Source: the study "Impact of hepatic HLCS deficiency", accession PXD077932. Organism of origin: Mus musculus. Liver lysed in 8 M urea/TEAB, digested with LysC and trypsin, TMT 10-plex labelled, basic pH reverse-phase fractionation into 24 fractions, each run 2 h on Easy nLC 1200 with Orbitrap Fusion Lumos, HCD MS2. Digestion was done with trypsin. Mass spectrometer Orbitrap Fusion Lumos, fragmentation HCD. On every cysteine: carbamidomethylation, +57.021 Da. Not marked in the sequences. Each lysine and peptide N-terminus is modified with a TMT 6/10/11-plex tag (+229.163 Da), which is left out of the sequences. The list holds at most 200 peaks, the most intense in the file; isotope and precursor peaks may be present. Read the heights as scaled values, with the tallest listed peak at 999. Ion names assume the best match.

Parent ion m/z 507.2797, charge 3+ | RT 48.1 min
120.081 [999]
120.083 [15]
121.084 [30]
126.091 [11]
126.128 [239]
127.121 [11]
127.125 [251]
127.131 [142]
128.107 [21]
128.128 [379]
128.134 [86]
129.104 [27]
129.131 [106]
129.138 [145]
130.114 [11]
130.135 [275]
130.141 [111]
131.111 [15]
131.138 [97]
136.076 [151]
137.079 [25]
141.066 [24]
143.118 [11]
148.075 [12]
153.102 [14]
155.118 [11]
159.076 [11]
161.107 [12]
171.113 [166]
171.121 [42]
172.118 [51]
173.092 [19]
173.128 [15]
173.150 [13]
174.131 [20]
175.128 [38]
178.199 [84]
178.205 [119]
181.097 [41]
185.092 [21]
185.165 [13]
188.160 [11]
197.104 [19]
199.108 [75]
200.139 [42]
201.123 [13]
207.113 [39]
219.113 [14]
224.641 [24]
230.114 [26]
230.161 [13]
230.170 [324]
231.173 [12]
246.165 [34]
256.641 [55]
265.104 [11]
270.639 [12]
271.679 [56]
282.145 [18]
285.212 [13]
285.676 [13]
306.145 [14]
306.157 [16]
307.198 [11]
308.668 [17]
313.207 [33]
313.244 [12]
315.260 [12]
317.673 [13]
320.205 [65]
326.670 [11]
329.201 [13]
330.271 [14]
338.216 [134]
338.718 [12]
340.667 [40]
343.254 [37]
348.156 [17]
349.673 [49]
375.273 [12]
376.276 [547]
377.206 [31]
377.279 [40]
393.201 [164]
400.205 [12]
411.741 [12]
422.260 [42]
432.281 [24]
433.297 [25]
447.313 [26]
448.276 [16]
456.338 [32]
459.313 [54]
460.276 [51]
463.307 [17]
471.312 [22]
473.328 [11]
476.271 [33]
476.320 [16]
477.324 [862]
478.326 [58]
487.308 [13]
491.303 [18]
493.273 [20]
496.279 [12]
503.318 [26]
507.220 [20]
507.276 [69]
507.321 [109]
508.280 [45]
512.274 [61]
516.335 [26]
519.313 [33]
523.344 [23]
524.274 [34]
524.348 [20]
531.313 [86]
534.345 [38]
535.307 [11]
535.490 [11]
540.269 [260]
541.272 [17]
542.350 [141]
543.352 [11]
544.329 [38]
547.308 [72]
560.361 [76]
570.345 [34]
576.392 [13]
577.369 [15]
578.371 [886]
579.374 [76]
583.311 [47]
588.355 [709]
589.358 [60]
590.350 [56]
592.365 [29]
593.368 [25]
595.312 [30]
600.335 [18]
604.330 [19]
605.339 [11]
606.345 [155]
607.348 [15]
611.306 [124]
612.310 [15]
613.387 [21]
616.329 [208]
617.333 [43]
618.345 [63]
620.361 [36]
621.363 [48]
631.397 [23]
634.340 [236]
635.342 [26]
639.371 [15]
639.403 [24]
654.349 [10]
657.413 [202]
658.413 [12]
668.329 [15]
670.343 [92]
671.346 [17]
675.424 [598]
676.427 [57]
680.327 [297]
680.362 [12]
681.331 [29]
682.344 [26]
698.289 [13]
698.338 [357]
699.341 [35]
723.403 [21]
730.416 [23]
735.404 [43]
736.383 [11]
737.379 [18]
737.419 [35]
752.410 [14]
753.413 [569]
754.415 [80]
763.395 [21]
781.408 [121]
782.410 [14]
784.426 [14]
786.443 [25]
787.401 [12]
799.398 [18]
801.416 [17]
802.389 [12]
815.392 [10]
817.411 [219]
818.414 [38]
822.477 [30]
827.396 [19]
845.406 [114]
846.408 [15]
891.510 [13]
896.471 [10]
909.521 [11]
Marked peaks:
* 120.081 = imm F
* 121.084 = imm F iso1
* 126.128 = reporter ion
* 127.121 = reporter ion
* 127.125 = reporter ion
* 127.131 = reporter ion
* 128.128 = reporter ion
* 128.134 = reporter ion
* 129.131 = reporter ion
* 129.138 = reporter ion
* 130.135 = reporter ion
* 130.141 = reporter ion
* 131.138 = reporter ion
* 141.066 = AS-18 internal
* 159.076 = AS internal
* 171.113 = PT-28 internal
* 172.118 = PT-28 internal iso1
* 181.097 = PT-18 internal
* 199.108 = PT internal
* 219.113 = FA internal
* 230.161 = y2-18(2+)
* 230.170 = cleaved tag
* 231.173 = cleaved tag iso1
* 306.145 = FAS internal
* 338.216 = y4(2+)
* 338.718 = y4(2+) iso1
* 376.276 = y1
* 377.279 = y1 iso1
* 393.201 = b1
* 459.313 = y2-18
* 477.324 = y2
* 478.326 = y2 iso1
* 507.276 = p(3+)
* 512.274 = a2
* 540.269 = b2
* 541.272 = b2 iso1
* 560.361 = y3-18
* 578.371 = y3
* 579.374 = y3 iso1
* 583.311 = a3
* 611.306 = b3
* 612.310 = b3 iso1
* 657.413 = y4-18
* 658.413 = y4-18 iso1
* 670.343 = a4
* 671.346 = a4 iso1
* 675.424 = y4
* 676.427 = y4 iso1
* 680.327 = b4-18
* 681.331 = b4-18 iso1
* 698.338 = b4
* 699.341 = b4 iso1
* 817.411 = a5
* 818.414 = a5 iso1
* 827.396 = b5-18
* 845.406 = b5
* 846.408 = b5 iso1
* 891.510 = y6-18
* 909.521 = y6
Proposed peptide: M[Dioxidation]FASFPTTK
How sure: 0.90
Chemical formula: C64[13C]8H112N12[15N]2O19S | Monoisotopic mass: 1518.8158 Da | Precursor mass error: +1.0 ppm | Intensity explained: 61% | Bonds covered: 8 of 8 | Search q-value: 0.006